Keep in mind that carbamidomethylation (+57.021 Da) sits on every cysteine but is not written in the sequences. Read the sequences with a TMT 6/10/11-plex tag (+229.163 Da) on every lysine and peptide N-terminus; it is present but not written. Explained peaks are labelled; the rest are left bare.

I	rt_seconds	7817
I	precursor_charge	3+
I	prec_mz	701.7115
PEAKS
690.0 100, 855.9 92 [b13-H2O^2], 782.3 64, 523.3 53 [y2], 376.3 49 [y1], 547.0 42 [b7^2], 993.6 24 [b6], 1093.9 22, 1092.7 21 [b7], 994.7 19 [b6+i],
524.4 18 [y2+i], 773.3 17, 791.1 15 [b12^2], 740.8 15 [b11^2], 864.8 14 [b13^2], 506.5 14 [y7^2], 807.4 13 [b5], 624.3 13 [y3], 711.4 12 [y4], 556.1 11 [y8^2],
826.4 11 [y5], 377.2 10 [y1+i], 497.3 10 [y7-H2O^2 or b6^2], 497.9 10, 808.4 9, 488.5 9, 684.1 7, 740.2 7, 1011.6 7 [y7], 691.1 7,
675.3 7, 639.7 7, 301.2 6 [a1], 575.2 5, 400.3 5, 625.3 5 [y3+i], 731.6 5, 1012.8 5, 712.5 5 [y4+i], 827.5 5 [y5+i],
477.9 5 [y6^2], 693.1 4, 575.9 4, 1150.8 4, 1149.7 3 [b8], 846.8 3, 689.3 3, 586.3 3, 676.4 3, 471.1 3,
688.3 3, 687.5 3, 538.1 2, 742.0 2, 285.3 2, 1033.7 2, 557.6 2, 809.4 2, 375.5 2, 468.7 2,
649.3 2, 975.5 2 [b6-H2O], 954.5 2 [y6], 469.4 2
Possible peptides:
  VLN[+0.9840]SYWVGQDSTFK 90%
Modifications: deamidation on N3
Precursor mass error: +1.7 ppm
From protein: Ribosomal protein L15 (PAPYR_7334, A0ABQ8UDB3)
Residues: 113-126
Residues whose order the peaks leave open: V1-Y5

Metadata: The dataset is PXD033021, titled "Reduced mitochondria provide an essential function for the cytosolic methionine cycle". The sample is from Paratrimastix pyriformis. Recorded for this sample: material: cells; tmt channels: differential centrifugation subcellular fractions (LOPIT). The peptides come from proteins digested with trypsin. For these measurements the instrument was Orbitrap Fusion and fragmentation was done by CID. Fragment tolerance: 0.5 m/z.